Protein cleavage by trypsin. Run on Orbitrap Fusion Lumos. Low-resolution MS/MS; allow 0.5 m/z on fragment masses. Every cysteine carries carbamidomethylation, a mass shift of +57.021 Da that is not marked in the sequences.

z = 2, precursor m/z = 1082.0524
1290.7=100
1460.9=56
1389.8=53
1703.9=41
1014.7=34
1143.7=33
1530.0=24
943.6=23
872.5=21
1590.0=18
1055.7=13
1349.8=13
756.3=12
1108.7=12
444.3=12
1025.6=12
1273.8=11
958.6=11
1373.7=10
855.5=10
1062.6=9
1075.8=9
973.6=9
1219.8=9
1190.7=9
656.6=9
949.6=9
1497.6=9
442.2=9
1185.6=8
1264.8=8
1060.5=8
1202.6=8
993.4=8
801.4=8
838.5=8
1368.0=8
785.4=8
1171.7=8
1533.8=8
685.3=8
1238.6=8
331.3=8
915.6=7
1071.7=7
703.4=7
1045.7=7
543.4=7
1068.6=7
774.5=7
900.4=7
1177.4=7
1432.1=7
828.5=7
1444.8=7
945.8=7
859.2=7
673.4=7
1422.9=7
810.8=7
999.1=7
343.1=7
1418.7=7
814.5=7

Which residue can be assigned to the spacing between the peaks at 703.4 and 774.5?
The gap comes to 71.1. The residue that fits is alanine (A), residue mass 71.0.

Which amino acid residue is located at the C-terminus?
R, arginine.

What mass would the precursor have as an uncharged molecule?
Computed: 2162.090 Da. Method: (m/z − 1.00728) × 2.

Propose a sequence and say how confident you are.
SGTDVNEAVFEAASELVIVGR
Conf.: 99%
Runners-up: none found

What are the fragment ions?
y3 at 331.3, b4-H2O at 343.1, b5-H2O at 442.2, y4 at 444.3, y5 at 543.4, y6 at 656.6, b7-H2O at 685.3, b7 at 703.4, b8-H2O at 756.3, b8 at 774.5, y7 at 785.4, y8-NH3 or b9-H2O at 855.5, y8 at 872.5, y9 at 943.6, y10 at 1014.7, y11 at 1143.7, b12-H2O at 1202.6, y12 at 1290.7, y13 at 1389.8, y14 at 1460.9, y15 at 1590.0, y16 at 1703.9